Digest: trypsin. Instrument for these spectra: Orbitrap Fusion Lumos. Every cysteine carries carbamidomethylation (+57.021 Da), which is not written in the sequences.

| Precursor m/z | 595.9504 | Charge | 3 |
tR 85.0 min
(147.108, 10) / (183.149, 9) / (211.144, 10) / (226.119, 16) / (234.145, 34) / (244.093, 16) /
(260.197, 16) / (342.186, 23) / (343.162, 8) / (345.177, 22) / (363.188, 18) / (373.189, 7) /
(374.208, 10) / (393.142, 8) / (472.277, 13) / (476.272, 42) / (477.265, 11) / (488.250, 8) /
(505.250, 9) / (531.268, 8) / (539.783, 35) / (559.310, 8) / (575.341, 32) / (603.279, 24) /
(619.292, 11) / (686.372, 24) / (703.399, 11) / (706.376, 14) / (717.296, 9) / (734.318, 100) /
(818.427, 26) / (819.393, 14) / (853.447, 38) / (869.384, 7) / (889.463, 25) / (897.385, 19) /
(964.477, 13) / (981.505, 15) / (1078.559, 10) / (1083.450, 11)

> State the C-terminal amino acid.
Lysine [K].

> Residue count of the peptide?
15 residues long.

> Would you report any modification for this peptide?
No.

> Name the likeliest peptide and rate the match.
MPLYNDYADQVLESK
Confidence: 98%
Not ruled out: none

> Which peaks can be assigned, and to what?
234.145	y2
244.093	internal DQ
342.186	b3
343.162	internal DQV
345.177	y3-H2O
363.188	y3
374.208	internal PLY
393.142	internal YND
476.272	y4
488.250	internal PLYN
505.250	b4
575.341	y5
603.279	internal PLYND
619.292	b5
686.372	y6-NH3
703.399	y6
717.296	b6-NH3
734.318	b6
818.427	y7
819.393	y14-NH3++
869.384	a7
889.463	y8
897.385	b7
1083.450	b9
Likely interfering peptide: IPQFFSPDLK [z=2] - b2 211.144, y2 260.197, y4 472.277, y5 559.310, y6 706.376, y7 853.447, y8 981.505, y9 1078.559